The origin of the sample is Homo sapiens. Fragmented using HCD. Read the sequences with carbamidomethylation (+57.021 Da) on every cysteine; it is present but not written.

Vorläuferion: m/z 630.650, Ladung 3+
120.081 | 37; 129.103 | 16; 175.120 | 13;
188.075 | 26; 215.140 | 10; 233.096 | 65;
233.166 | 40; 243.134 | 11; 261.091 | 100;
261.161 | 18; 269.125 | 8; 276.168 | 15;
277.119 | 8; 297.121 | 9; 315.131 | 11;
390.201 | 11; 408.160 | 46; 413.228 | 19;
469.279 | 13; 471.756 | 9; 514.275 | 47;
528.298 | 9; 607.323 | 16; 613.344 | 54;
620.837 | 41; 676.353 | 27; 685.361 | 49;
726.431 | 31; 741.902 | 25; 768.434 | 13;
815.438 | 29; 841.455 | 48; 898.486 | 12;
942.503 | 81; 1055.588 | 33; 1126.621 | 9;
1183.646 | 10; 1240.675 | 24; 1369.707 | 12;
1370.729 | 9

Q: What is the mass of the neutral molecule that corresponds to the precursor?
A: 1888.928 Da, calculated as (m/z − 1.00728) × 3.

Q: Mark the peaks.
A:
* 120.081 = immonium F
* 175.120 = y1
* 215.140 = int. LT
* 233.096 = a2
* 233.166 = int. FL-CO
* 243.134 = int. LE
* 261.091 = b2
* 261.161 = int. FL
* 276.168 = y2
* 277.119 = int. EF
* 315.131 = int. EGGA
* 390.201 = int. EFL
* 408.160 = b3
* 413.228 = y3
* 471.756 = y8++
* 514.275 = y4
* 528.298 = y9++
* 613.344 = y5
* 620.837 = y12++
* 676.353 = y13-H2O++
* 685.361 = y13++
* 726.431 = y6
* 741.902 = y14++
* 815.438 = y15++
* 841.455 = y7
* 942.503 = y8
* 1055.588 = y9
* 1126.621 = y10
* 1183.646 = y11
* 1240.675 = y12
* 1369.707 = y13

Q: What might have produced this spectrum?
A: MEFLEGGALTDIVTHTR (0.90)

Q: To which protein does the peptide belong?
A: Serine/threonine-protein kinase PAK 4 (PAK4, O96013), residues 395 to 411 (other genes whose proteins hold it: 1).

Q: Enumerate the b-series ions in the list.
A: b2 and b3.

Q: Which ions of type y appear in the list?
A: y1, y2, y3, y4, y5, y6, y7, y8, y9, y10, y11, y12, y13, y14 and y15.